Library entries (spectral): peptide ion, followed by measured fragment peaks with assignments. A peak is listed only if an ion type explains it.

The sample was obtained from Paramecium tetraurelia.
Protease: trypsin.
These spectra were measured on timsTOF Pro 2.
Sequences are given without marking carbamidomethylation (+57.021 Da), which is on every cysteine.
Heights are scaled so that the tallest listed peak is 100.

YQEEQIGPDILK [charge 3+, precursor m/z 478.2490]
101.071	8	imm(Q)
129.102	23	y1-H2O+
136.075	58	imm(Y)
147.112	26	y1+
213.086	16	internal PD
227.174	8	internal IL
258.109	10	internal QE
260.196	25	y2+
270.106	16	internal GPD
292.128	39	b2+
293.180	10	y5++
326.170	29	internal PDI
369.138	29	internal QEE-H2O
373.277	10	y3+
383.192	13	internal IGPD
387.148	9	internal QEE
421.171	16	b3+
488.307	24	y4+
522.213	11	a4+
550.212	23	b4+
585.355	69	y5+
642.380	100	y6+
678.268	17	b5+
Probability: 99%

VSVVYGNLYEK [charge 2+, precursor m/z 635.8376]
102.055	2	imm(E)
129.102	6	y1-H2O+
136.075	9	imm(Y)
147.113	4	y1+
159.113	15	a2+
169.096	3	b2-H2O+
171.148	15	internal VV-CO
187.107	21	b2+
199.143	3	internal VV
258.144	3	y2-H2O+
268.165	45	b3-H2O+
276.156	3	y2+
286.176	16	b3+
335.134	3	internal YGN
357.251	4	a4+
385.244	4	b4+
439.217	14	y3+
448.221	2	internal YGNL
552.296	3	y4+
666.345	4	y5+
723.365	42	y6+
886.427	100	y7+
985.492	70	y8+
1084.560	13	y9+
1171.605	7	y10+
Probability: 99%